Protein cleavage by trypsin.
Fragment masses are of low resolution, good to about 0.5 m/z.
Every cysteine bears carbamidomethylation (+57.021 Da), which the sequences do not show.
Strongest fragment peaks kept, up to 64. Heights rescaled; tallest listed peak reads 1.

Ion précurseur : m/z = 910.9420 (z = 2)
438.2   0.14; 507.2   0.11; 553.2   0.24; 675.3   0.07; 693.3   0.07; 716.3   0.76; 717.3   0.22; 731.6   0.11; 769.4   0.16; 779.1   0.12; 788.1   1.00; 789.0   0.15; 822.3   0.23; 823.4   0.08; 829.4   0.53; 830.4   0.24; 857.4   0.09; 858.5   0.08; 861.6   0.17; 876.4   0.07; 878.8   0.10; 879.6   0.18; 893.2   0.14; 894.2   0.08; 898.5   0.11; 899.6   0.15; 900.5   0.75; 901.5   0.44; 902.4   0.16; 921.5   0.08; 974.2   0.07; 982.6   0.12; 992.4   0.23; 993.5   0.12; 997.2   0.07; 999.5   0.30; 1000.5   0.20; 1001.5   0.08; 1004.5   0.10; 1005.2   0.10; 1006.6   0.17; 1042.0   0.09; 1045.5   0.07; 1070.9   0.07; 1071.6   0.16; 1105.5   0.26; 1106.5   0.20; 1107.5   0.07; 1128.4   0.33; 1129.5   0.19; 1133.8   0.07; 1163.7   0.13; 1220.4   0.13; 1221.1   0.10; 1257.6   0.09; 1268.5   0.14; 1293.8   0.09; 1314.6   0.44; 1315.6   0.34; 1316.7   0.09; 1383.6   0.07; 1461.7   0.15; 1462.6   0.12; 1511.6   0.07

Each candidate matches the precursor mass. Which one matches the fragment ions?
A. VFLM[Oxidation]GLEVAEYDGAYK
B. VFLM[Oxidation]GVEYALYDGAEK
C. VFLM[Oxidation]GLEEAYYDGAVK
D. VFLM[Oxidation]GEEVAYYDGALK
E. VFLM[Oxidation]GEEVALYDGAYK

E, namely VFLM[Oxidation]GEEVALYDGAYK. Match counts for b and y ions: 14 for A, 7 for B, 8 for C, 15 for D and 22 for E.

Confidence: 0.99
Annotated peaks:
* 438.2 = y4
* 507.2 = b4
* 553.2 = y5
* 675.3 = b6-H2O
* 693.3 = b6
* 716.3 = y6
* 717.3 = y6 isotope
* 731.6 = y13++
* 788.1 = y14++
* 822.3 = b7
* 823.4 = b7 isotope
* 829.4 = y7
* 830.4 = y7 isotope
* 861.6 = y15++
* 900.5 = y8
* 901.5 = y8 isotope
* 921.5 = b8
* 992.4 = b9
* 993.5 = b9 isotope
* 999.5 = y9
* 1000.5 = y9 isotope
* 1105.5 = b10
* 1106.5 = b10 isotope
* 1128.4 = y10
* 1129.5 = y10 isotope
* 1257.6 = y11
* 1268.5 = b11
* 1314.6 = y12
* 1315.6 = y12 isotope
* 1383.6 = b12
* 1461.7 = y13
* 1462.6 = y13 isotope
* 1511.6 = b14